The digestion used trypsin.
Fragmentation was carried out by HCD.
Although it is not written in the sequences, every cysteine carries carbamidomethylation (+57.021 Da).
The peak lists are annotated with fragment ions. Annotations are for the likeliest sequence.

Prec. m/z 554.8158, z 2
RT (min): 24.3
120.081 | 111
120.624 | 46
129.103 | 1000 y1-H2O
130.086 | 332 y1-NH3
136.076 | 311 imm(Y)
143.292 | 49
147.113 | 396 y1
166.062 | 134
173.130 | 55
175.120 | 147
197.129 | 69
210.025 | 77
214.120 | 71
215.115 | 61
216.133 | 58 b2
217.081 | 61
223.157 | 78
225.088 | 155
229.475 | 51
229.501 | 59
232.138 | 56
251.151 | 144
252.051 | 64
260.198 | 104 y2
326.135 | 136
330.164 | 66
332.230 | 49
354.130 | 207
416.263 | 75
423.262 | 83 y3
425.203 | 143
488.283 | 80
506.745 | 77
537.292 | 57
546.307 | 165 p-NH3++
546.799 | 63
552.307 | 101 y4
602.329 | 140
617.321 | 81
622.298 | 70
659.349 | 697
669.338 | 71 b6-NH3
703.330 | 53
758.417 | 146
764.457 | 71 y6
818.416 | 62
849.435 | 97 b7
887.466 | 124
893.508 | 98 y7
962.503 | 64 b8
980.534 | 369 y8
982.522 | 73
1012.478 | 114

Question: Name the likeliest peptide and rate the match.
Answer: KSELVEYLK
ID confidence: 99%

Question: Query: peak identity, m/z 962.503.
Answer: m/z 962.503 is labelled b8, which refers to the first 8 residues (KSELVEYL), charge 1+.

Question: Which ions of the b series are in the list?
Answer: b2, b7 and b8.

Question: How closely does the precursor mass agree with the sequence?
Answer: From the calculated m/z, 554.8161, an error of -0.5 ppm follows.